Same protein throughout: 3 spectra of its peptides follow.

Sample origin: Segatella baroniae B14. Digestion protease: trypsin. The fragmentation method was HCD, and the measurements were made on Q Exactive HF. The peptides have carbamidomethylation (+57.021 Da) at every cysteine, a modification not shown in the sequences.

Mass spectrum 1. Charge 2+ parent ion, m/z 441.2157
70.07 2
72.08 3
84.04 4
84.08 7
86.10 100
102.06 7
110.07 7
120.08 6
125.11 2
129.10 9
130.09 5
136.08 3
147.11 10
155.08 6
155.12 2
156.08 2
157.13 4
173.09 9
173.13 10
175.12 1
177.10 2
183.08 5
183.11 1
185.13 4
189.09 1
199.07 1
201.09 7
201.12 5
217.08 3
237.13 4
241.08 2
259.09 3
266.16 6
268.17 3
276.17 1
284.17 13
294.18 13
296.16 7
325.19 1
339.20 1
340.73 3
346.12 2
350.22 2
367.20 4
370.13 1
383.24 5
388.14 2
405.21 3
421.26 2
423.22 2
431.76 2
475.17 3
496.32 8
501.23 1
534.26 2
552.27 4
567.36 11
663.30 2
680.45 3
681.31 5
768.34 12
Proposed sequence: LSEEEFK [99%]
Ions assigned:
m/z 84.04: imm E-H2O
m/z 84.08: imm K-NH3
m/z 86.10: imm L/I
m/z 102.06: imm E
m/z 120.08: imm F
m/z 129.10: y1-H2O
m/z 130.09: y1-NH3
m/z 147.11: y1
m/z 173.13: a2
m/z 183.11: b2-H2O
m/z 189.09: int SE-CO
m/z 199.07: int SE-H2O
m/z 201.12: b2
m/z 217.08: int SE
m/z 241.08: int EE-H2O
m/z 259.09: int EE
m/z 276.17: y2-H2O
m/z 294.18: y2
m/z 346.12: int SEE
m/z 370.13: int EEE-H2O
m/z 388.14: int EEE
m/z 405.21: y3-H2O
m/z 423.22: y3
m/z 475.17: int SEEE
m/z 534.26: y4-H2O
m/z 552.27: y4
m/z 663.30: y5-H2O
m/z 681.31: y5
m/z 768.34: y6
Further peaks fit a co-eluting peptide: EALALVHK, charge 2, m/z 440.77; its peaks: b2 201.09, y2 284.17, y3 383.24, y4 496.32, y5 567.36, y6 680.45

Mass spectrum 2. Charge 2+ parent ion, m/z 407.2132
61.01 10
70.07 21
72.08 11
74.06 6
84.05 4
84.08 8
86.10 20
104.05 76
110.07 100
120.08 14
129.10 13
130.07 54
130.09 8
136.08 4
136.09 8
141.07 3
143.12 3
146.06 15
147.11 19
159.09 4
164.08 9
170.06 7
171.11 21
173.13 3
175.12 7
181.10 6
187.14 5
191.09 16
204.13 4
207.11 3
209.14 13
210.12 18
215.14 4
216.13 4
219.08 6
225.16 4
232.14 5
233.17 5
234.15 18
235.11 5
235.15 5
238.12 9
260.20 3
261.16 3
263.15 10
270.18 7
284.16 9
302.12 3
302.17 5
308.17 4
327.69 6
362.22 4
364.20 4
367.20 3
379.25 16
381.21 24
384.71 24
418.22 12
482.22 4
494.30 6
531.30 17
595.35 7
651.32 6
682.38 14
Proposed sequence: MSTIFSK [99%]
Ions assigned:
m/z 74.06: imm T
m/z 84.08: imm K-NH3
m/z 86.10: imm L/I
m/z 104.05: imm M
m/z 120.08: imm F
m/z 129.10: y1-H2O
m/z 130.09: y1-NH3
m/z 147.11: y1
m/z 191.09: a2
m/z 216.13: y2-H2O
m/z 219.08: b2
m/z 234.15: y2
m/z 284.16: int STI-H2O
m/z 302.12: b3-H2O
m/z 302.17: int STI
m/z 381.21: y3
m/z 494.30: y4
m/z 595.35: y5
m/z 682.38: y6

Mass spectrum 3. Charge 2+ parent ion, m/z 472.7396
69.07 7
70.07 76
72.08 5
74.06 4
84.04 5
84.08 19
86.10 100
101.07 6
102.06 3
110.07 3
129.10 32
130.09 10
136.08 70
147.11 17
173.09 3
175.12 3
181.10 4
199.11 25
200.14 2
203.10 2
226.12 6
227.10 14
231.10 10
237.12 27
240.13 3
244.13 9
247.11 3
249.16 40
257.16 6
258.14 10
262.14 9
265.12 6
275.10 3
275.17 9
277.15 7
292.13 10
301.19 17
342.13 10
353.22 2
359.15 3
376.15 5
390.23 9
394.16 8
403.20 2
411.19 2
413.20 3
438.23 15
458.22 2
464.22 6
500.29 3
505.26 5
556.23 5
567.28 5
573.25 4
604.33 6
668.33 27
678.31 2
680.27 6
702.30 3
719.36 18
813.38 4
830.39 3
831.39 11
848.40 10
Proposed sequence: IYTEYQK [99%]
Ions assigned:
m/z 74.06: imm T
m/z 84.04: imm E-H2O
m/z 84.08: imm K-NH3
m/z 86.10: imm L/I
m/z 101.07: imm Q
m/z 102.06: imm E
m/z 129.10: y1-H2O
m/z 130.09: y1-NH3
m/z 136.08: imm Y
m/z 147.11: y1
m/z 203.10: int TE-CO
m/z 231.10: int TE
m/z 237.12: int YT-CO
m/z 247.11: int YT-H2O
m/z 249.16: a2
m/z 257.16: y2-H2O
m/z 258.14: y2-NH3
m/z 265.12: int YT
m/z 275.17: y2
m/z 277.15: b2
m/z 292.13: int YQ
m/z 376.15: int YTE-H2O
m/z 394.16: int YTE
m/z 438.23: y3
m/z 464.22: precursor-NH3²⁺
m/z 567.28: y4
m/z 668.33: y5
m/z 813.38: y6-H2O
m/z 831.39: y6

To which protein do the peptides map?
HIT family protein (PBR_0965, D8DXB8).

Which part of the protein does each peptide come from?
MSTIFSK (1-7), LSEEEFK (114-120), IYTEYQK (126-132).

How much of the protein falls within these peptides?
The protein has 134 residues and they cover 21 of them (16%).